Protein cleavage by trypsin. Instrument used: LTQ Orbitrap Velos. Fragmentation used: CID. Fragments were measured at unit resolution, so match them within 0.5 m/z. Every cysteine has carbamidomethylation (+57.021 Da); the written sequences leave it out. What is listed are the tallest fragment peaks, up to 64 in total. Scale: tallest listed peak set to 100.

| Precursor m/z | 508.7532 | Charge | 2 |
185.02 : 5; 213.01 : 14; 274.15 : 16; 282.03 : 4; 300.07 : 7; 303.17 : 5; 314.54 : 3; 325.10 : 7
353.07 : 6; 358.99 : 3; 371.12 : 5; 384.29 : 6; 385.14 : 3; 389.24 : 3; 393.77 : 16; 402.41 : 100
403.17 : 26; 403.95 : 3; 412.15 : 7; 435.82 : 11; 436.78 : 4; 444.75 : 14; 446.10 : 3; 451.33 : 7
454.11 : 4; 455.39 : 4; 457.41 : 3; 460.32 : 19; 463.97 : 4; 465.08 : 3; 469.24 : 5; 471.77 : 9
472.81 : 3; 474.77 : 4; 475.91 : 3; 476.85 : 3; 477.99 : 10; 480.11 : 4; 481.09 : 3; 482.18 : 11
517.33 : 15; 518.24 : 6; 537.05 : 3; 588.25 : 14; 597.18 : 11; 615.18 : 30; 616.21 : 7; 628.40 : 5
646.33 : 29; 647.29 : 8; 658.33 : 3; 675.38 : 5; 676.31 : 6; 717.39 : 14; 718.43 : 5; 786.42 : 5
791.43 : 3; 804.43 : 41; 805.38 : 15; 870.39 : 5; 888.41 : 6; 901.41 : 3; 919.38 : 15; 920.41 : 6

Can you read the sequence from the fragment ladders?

Since the precursor at m/z 508.7532 has charge 2+, its neutral mass is 1015.492 Da.

y-ion series, C-terminus onward, starting at 19.018 (water plus a proton):
y2 303.17: +284.15 = a gap (could be F + H, or H + M(+15.99), or K/Q + R, in either order)
y3 402.41: +99.24 = V
y4 517.33: +114.92 = D
y5 646.33: +129.00 = E
y6 717.39: +71.06 = A
y7 804.43: +87.04 = S
y8 919.38: +114.95 = D
Subtracting the last y ion from MH+: 97.12 = P

b series from the N-terminal end, starting value H+ (1.007):
b2 213.01: +212.00 = a gap (could be D + P, or L/I + V, in either order)
b3 300.07: +87.06 = S
b4 371.12: +71.05 = A
b6 615.18: +244.06 = a gap (could be D + E, or F + P, or L/I + M, or M(+15.99) + P, in either order)
b8 870.39: +255.21 = a gap (could be R + V, in either order)
MH+ less water exceeds the last b ion by 128.10, corresponding to K/Q

Across the two ladders, b 870.39 to the complement of y 303.17: 156.05 = R

matched_peptide = PDSAEDVRK; calculated_mass = 1015.493 Da. The mass differences alone cannot distinguish K from Q.

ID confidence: very high
Marked peaks: y2 at 303.17; y3 at 402.41; y4 at 517.33; y5 at 646.33; y6 at 717.39; y7 at 804.43; y8 at 919.38; y8++ at 460.32; b2 at 213.01; b3 at 300.07; b4 at 371.12; b6 at 615.18; b8 at 870.39; b8++ at 435.82; y3-H2O at 384.29; y5-H2O at 628.40; y7-H2O at 786.42; y7-H2O++ at 393.77; y8-H2O at 901.41; b3-H2O at 282.03; b4-H2O at 353.07; b5-H2O at 482.18; b6-H2O at 597.18; a2 at 185.02; y4 iso1 at 518.24; b6 iso1 at 616.21; y5 iso1 at 647.29; y6 iso1 at 718.43; y7 iso1 at 805.38; y8 iso1 at 920.41